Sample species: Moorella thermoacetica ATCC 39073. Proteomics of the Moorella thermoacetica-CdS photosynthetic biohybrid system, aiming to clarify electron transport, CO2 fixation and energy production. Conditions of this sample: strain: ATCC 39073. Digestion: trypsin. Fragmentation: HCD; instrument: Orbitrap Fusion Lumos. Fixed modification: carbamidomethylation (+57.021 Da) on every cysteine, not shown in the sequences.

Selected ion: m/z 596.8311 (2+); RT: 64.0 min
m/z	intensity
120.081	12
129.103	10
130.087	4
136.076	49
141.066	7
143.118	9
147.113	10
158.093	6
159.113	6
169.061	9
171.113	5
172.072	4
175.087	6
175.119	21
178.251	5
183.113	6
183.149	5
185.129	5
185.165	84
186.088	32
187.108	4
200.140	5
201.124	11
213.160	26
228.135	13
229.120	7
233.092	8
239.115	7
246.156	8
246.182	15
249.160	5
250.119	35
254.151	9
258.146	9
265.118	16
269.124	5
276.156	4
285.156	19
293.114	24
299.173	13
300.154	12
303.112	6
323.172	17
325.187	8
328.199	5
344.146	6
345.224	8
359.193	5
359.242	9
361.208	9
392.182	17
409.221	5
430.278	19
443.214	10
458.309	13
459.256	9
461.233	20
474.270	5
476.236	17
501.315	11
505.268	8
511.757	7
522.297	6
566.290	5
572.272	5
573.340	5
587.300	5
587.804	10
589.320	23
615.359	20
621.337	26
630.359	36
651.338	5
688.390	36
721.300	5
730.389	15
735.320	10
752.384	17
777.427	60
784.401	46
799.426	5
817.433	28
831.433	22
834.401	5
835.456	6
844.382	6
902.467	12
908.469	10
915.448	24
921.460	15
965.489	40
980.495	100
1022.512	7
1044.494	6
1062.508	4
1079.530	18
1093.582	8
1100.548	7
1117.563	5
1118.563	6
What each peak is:
y1 +K	147.113
y2 +V	246.182
y3 +D	361.208
y4 +D	476.236
y5 +I	589.320
y6 +V	688.390
y7 +E	817.433
y7++	409.221
y8 +Y	980.495
y9 +I	1093.582
b2 +VI	213.160
b4 +YE	505.268
y1-H2O	129.103
y1-NH3	130.087
y7-H2O	799.426
a2	185.165
int. IDD	344.146
int. YEV	392.182
int. VIDD	443.214
imm Y	136.076
Best match: VIYEVIDDVK
Confidence: highly likely, 90%
Modifications: none | Elemental formula: C55H89N11O18 | Monoisotopic mass: 1191.6387 Da | Share of listed intensity explained: 33% | Backbone bonds with an ion: 9 of 9 | Residues the ladder does not order: none
Apparently also in the isolation window: NYYTEFVEK [z=2] - y2 276.156, y4 522.297, y5 651.338, y6 752.384, y7 915.448